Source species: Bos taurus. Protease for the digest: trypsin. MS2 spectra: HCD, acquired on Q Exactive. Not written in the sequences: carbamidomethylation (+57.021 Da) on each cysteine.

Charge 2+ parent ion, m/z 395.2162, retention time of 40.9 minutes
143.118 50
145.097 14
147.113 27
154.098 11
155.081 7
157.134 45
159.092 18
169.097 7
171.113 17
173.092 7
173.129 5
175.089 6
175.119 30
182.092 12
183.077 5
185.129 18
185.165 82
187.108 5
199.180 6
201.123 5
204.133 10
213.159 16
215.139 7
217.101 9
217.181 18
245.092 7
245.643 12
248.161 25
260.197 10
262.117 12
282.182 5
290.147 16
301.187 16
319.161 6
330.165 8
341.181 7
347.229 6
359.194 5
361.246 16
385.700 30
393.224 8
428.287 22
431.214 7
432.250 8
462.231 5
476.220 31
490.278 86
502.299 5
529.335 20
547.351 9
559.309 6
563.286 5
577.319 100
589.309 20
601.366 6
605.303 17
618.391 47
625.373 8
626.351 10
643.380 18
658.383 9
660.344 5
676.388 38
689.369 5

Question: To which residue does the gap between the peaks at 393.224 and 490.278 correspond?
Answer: The gap equals 97.054 and corresponds to proline (P), which has a residue mass of 97.053.

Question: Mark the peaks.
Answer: 157.134 a2, 175.119 y1, 185.129 b2, 245.643 y4(2+), 393.224 y3, 490.278 y4, 605.303 y5

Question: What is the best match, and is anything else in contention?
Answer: ALDPAFR
Est. probability: 90%
Other candidates: none close

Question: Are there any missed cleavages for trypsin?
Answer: No missed sites.